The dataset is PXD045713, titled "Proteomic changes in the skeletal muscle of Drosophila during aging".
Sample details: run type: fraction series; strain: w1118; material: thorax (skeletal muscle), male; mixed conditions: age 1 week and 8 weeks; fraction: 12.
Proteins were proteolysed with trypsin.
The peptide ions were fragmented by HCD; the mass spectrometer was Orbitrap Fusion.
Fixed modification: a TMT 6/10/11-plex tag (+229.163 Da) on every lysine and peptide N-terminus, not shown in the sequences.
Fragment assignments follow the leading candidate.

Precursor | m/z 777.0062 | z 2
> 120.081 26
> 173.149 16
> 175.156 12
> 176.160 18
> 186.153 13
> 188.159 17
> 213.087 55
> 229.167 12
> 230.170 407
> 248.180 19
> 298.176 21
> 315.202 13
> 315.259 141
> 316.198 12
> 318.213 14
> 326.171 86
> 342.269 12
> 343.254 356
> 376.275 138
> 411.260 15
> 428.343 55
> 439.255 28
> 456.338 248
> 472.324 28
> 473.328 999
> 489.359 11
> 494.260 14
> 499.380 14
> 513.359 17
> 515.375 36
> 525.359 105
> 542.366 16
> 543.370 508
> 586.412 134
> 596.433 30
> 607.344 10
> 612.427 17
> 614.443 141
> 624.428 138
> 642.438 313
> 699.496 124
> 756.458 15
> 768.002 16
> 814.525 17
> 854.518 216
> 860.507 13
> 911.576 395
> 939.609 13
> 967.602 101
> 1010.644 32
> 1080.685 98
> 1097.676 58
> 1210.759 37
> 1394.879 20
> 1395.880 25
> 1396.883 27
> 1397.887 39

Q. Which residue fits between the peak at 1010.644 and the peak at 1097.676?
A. The distance between the peaks is 87.032, which fits the residue mass of serine (S), 87.032.

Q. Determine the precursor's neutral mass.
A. Take the m/z, subtract 1.00728, multiply what remains by 2, and you get 1551.998 Da.

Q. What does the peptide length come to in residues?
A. The peptide is 10 residues long.

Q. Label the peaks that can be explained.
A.
ion	m/z
y1	376.275
y2	473.328
y3	586.412
y4	699.496
y5	814.525
y6	911.576
y7	1010.644
y8	1097.676
y9	1210.759
b1	343.254
b2	456.338
b3	543.370
b4	642.438
b6	854.518
b7	967.602
b8	1080.685
b3-H2O	525.359
b4-H2O	624.428
a1	315.259
a2	428.343
a3	515.375
a4	614.443
a7	939.609
prec-H2O^2	768.002
internal PD	213.087
internal PDI	326.171
internal PDIL	439.255
tag ion	230.170

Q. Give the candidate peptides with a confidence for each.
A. LISVPDILPK, probability 0.99

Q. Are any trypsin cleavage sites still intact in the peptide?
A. It has none.

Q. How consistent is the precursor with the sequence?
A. Using the theoretical m/z of 777.0076, one obtains an error of -1.7 ppm.